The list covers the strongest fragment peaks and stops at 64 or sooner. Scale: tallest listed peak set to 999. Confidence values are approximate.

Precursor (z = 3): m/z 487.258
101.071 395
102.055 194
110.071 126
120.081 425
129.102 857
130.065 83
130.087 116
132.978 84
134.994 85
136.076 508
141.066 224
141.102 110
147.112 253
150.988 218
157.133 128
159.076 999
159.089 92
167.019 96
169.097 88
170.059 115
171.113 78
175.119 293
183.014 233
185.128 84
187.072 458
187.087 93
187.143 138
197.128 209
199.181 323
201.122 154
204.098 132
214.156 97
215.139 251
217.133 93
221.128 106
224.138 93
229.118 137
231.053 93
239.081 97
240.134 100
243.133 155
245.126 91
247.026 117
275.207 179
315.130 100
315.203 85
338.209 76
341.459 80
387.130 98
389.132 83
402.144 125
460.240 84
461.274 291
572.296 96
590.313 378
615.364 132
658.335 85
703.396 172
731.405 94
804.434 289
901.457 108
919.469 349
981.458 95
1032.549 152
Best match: DAQLLDTLEGEKK
Reliability: confident
Molecular formula: C62H106N16O24; Share of listed intensity explained: 46%; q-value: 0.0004; Order taken from the database: D1-A2, G10-E11
Labelled peaks:
| m/z | ion |
|---|---|
| 159.076 | a(2)+ |
| 129.102 | y(1)-H2O+ |
| 187.072 | b(2)+ |
| 101.071 | Imm-Q |
| 590.313 | y(5)+ |
| 919.469 | y(8)+ |
| 461.274 | y(4)+ |
| 804.434 | y(7)+ |
| 147.112 | y(1)+ |
| 102.055 | Imm-E |
| 275.207 | y(2)+ |
| 703.396 | y(6)+ |
| 1032.549 | y(9)+ |
| 130.087 | y(1)-NH3+ |
| 901.457 | y(8)-H2O+ |
| 315.130 | b(3)+ |
| 572.296 | y(5)-H2O+ |
| 460.240 | y(8)++ |

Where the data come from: The proteins were cleaved with trypsin. Precursors were fragmented using HCD; instrument: Q Exactive.